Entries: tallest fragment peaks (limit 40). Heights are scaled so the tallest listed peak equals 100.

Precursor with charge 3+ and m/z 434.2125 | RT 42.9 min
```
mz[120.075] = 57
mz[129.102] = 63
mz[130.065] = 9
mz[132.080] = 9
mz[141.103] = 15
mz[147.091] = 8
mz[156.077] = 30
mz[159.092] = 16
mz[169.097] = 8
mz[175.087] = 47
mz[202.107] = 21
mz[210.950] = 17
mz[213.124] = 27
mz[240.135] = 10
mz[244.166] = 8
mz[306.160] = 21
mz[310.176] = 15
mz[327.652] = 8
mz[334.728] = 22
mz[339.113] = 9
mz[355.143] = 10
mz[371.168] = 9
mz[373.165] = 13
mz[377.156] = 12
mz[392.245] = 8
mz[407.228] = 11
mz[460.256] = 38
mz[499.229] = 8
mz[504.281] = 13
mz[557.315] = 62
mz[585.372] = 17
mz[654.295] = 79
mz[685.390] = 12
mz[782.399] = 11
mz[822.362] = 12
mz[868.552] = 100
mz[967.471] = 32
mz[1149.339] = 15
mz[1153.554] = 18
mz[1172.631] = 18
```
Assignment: FWGQKPWSQH
Confidence: near certain
Competing matches: none
PTMs: none
Error: +0.6 ppm
Bonds covered: 6 of 9
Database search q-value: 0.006
Protein: Heterogeneous nuclear ribonucleoprotein U (HNRNPU, Q00839)
Organism: Homo sapiens
Measured neutral mass: 1299.616 Da
Peak annotations:
m/z 156.077: y1
m/z 159.092: imm(W)
m/z 306.160: a2
m/z 327.652: y5++
m/z 371.168: y3
m/z 373.165: b3-H2O
m/z 499.229: internal PWSQ
m/z 654.295: y5
m/z 782.399: y6
m/z 967.471: y8
m/z 1153.554: y9

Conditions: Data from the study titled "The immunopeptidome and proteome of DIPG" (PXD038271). The sample is from Homo sapiens. Immunopeptidomics of patient-derived diffuse intrinsic pontine glioma (DIPG) cell lines to find HLA class I-presented peptide targets for immunotherapy. Four HLA-A*02:01-positive cell lines were lysed and HLA complexes captured sequentially, first with the anti-HLA-A2 antibody BB7.2, then with the pan class I antibody W6/32, giving one run per antibody per line. No protease step here; the peptides were measured undigested.